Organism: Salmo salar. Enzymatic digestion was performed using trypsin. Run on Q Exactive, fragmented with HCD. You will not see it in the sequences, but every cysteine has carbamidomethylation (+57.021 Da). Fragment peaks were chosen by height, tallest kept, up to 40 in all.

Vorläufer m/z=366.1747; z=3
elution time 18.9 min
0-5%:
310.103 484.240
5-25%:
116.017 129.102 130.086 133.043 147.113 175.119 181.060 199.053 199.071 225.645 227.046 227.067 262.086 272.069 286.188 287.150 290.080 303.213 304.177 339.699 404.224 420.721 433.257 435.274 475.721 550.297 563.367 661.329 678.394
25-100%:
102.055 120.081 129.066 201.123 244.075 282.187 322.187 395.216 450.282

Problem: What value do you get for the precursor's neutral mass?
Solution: Result 1095.502 Da; calc: (m/z − 1.00728) × 3.

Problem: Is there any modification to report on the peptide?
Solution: Nope.

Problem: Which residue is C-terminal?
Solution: It is lysine (K).

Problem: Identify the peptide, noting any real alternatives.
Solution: ECEDIFRK
Certainty: 0.99

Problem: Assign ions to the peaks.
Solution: y1 147.113; y2 303.213; y3 450.282; y3++ 225.645; y4 563.367; y4++ 282.187; y5 678.394; y5++ 339.699; y6++ 404.224; y7++ 484.240; b2 290.080; y1-H2O 129.102; y1-NH3 130.086; y2-NH3 286.188; y3-NH3 433.257; y6-H2O++ 395.216; y7-NH3++ 475.721; b2-H2O 272.069; a1 102.055; a2 262.086; internal FR 304.177; immonium F 120.081; immonium C(cam) 133.043